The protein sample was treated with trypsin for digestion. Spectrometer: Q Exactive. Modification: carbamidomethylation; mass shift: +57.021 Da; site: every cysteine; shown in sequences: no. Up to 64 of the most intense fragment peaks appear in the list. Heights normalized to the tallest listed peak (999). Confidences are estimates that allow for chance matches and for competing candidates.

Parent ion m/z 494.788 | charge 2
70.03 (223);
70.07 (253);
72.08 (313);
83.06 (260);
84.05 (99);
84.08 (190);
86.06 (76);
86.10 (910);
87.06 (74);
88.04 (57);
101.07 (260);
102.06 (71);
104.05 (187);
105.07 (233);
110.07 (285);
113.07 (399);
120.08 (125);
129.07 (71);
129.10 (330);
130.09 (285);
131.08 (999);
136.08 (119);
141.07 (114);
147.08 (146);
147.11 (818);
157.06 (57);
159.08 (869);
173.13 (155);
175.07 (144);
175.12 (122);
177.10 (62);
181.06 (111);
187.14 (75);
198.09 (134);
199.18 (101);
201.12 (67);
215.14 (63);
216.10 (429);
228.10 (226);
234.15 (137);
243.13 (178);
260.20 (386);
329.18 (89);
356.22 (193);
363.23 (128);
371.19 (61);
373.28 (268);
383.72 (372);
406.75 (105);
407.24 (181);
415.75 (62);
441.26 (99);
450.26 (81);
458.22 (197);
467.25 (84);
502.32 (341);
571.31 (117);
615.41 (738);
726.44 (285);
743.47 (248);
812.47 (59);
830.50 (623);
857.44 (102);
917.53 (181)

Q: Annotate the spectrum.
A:
y1: 147.11
y2: 260.20
y3: 373.28
y4: 502.32
y5: 615.41
y6: 743.47
y7: 830.50
y7^2+: 415.75
y8: 917.53
b2: 159.08
y1-H2O: 129.10
y1-NH3: 130.09
y6-NH3: 726.44
y6-H2O^2+: 363.23
y7-H2O^2+: 406.75
y7-NH3^2+: 407.24
y8-H2O^2+: 450.26
b2-H2O: 141.07
b3-H2O: 228.10
a2: 131.08
int(SS-CO): 147.08
int(SS-H2O): 157.06
int(SS): 175.07
int(SQ-H2O): 198.09
int(LE-CO): 215.14
int(SQ): 216.10
int(LE): 243.13
int(SQL): 329.18
int(LEI): 356.22
int(QLE): 371.19
int(SQLE): 458.22
imm E-H2O: 84.05
imm K-NH3: 84.08
imm L/I: 86.10
imm Q: 101.07
imm E: 102.06

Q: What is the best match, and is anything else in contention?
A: ASSQLEIIK
Probability: 0.99
Lower-ranked matches: none

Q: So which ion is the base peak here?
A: m/z 131.08, ion a2, the first 2 residues (AS), charge 1+, minus CO.

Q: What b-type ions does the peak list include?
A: b2.

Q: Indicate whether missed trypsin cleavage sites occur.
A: It has none.